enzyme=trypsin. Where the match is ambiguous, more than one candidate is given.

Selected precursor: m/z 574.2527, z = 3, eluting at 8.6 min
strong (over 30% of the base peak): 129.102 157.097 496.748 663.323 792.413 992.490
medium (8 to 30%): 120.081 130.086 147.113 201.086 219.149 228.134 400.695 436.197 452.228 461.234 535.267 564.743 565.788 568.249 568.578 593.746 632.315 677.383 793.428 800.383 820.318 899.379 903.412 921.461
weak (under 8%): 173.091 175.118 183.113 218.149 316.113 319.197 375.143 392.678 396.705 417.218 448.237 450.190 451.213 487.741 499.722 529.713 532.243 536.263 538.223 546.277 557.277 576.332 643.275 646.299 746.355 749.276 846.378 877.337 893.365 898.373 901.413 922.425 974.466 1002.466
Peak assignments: y5 (663.323), y4 (535.267), precursor-NH3+++ (568.578), y6++ (400.695), precursor-H2O+++ (568.249), y6 (800.383), b3-NH3++ (201.086), y3 (436.197), b10++ (593.746), b7 (820.318), b6++ (375.143), b6 (749.276), y1 (175.118), b9++ (529.713), y7++ (451.213), y5-NH3 (646.299), b11++ (643.275)
Rank 1: RC[Carbamidomethyl]TC[Carbamidomethyl]NGATHQVTC[Carbamidomethyl]R (very high)
Modifications: carbamidomethylation on C2, carbamidomethylation on C4 and carbamidomethylation on C13; Molecular formula: C64H109N27O23S3; Precursor mass error: +0.6 ppm; Bonds covered: 7 of 13; Source protein: IgGFc-binding protein (FCGBP, Q9Y6R7); Protein's organism: Homo sapiens; Order taken from the database: R1-G6, T12-C13
Probably co-isolated: GVAEDTKETAK [z=2] - y1 (147.113), b2 (157.097), y2 (218.149), b3 (228.134), y3 (319.197), y4 (448.237), y5 (576.332), y6 (677.383), y7 (792.413), y9 (992.490), b10 (1002.466)